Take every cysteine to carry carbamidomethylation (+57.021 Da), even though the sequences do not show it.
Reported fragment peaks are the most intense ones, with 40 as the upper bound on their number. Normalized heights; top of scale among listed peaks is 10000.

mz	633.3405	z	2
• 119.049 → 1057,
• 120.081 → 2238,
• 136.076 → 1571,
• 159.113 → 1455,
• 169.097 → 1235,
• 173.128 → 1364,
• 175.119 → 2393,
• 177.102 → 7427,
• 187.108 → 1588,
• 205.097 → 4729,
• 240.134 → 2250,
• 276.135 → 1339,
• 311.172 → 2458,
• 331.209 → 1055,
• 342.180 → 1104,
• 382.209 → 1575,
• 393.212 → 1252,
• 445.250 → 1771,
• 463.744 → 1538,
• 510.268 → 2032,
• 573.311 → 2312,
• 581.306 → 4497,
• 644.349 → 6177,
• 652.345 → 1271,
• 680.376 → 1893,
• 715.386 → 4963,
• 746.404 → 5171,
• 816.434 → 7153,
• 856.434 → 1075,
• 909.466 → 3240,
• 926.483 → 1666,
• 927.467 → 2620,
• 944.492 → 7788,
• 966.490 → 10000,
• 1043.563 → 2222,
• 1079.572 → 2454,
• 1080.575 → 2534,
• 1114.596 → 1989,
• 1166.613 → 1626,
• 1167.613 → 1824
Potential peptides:
1. VSLGYLSEIER | 99%
Formula: C56H92N14O19 | Calculated monoisotopic mass: 1264.6663 Da | Protein match: Transcriptional regulator ClgR (clgR, P9WMH7) | Observed mass: 1264.666 Da
Peak assignments:
- 175.119: y1 +R
- 746.404: y6
- 909.466: y7 +Y
- 966.490: y8 +G
- 1079.572: y9 +L
- 1166.613: y10 +S
- 187.108: b2 +VS
- 169.097: b2-18
- 159.113: a2
- 136.076: imm Y
- 1080.575: y9 iso1
- 1167.613: y10 iso1
Likely also present: GFAPAAAAQAVQTAAQNGVR [z=3] - b2 205.097, b3 276.135, y3 331.209, y4 445.250, y5 573.311, y6 644.349, y7 715.386, y8 816.434, b10 856.434, y9 944.492, y10 1043.563, y11 1114.596

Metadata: Sample: Mycobacterium tuberculosis H37Rv. Proteins were cut into peptides with trypsin. Instrument = Orbitrap Eclipse.